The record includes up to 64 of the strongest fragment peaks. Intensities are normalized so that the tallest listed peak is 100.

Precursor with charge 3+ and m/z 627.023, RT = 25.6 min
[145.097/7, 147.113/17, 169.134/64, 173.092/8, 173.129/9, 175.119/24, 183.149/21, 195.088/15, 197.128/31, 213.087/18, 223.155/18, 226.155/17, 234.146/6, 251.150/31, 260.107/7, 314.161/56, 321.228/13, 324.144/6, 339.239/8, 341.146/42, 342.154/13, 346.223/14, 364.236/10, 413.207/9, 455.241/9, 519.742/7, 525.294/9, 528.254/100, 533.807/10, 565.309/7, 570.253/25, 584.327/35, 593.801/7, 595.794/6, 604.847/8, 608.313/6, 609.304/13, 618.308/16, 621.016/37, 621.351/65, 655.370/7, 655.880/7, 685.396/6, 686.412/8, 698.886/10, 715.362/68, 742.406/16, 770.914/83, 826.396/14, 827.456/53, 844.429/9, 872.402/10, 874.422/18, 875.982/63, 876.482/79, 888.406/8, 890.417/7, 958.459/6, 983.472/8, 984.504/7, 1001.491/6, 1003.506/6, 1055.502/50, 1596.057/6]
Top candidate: KPLGSSTAAPQRPIATQR
Probability: 99%
Chemical formula: C80H139N27O25
Calculated mass: 1878.0435 Da
Matched intensity: 40%
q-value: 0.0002
Source protein: Microtubule-associated protein RP/EB family member 1 (Mapre1, Q61166)
Protein positions: 151-168
Peak annotations: 175.119 y(1), 685.396 y(6), 533.807 y(9) 2+, 604.847 y(11) 2+, 655.370 y(12) 2+, 698.886 y(13) 2+, 770.914 y(15) 2+, 827.456 y(16) 2+, 875.982 y(17) 2+, 584.327 y(17) 3+, 226.155 b(2), 339.239 b(3), 742.406 b(8), 525.294 y(9)-NH3 2+, 321.228 b(3)-H2O, 621.016 parent-H2O 3+, 621.351 parent-NH3 3+, 876.482 y(17) 2+ isotope

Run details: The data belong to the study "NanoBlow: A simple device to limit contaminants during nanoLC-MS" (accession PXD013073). Organism: Mus musculus. The sample: material: brain tryptic digest; dose: 100 ng peptide injected. Protein cleavage by trypsin. For these measurements the instrument was Q Exactive and fragmentation was done by HCD.